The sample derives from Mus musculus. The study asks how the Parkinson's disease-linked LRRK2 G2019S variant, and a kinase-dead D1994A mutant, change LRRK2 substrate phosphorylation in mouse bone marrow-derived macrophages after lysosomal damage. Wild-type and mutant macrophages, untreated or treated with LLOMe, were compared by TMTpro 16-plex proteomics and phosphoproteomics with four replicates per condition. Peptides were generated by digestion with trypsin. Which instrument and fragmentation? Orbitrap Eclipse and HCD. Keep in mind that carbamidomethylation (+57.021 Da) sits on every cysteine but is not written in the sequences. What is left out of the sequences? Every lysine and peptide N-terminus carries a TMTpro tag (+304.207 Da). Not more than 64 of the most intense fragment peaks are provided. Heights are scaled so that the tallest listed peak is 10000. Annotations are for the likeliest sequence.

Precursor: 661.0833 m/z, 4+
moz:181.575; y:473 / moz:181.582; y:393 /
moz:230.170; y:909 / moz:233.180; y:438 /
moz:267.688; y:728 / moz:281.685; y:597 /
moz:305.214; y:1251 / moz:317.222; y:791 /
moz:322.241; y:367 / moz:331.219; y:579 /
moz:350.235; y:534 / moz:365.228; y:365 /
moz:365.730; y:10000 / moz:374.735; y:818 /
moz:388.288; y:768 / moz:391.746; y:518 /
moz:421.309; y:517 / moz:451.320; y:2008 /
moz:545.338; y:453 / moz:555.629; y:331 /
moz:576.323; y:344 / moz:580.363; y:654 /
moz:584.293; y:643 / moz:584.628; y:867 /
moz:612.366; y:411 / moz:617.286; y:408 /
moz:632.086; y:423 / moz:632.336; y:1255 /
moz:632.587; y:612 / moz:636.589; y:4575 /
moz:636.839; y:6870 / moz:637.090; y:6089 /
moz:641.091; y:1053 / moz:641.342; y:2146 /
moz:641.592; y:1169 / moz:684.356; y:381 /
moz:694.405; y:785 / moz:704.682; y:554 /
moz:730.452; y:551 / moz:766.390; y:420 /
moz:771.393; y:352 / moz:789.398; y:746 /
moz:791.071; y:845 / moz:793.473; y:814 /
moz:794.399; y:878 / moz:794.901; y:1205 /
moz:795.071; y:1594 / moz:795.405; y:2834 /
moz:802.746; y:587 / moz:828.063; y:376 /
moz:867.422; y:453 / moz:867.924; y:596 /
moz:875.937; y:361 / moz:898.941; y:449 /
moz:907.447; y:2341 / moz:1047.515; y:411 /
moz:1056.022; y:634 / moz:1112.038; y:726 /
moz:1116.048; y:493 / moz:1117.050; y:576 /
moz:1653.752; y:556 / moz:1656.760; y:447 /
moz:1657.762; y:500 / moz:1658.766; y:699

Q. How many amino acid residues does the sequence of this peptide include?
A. It contains 17 residues.

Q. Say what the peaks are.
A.
y1	451.320
y2	580.363
y3	694.405
y4	793.473
y7²⁺	576.323
y9²⁺	684.356
y11²⁺	794.399
y13²⁺	907.447
b2²⁺	281.685
b3²⁺	331.219
y13-NH3²⁺	898.941
b2-NH3	545.338
b4-H3PO4	730.452
b4-H3PO4²⁺	365.730
b9-H3PO4²⁺	632.336
b13-H3PO4²⁺	875.937
p-H3PO4⁴⁺	636.589
intact tag	305.214
p-H3PO4⁴⁺ M+1	636.839
p-H3PO4⁴⁺ M+2	637.090
y11²⁺ M+1	794.901

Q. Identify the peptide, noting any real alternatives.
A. RTVS(+79.97)PEGYSERSDVNEK - very strong, 99%

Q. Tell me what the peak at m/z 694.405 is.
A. m/z 694.405 corresponds to y3, i.e. the last 3 residues (NEK), charge 1+.

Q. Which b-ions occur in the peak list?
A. b2 and b3.

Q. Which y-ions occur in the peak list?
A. y1, y2, y3, y4, y7, y9, y11 and y13.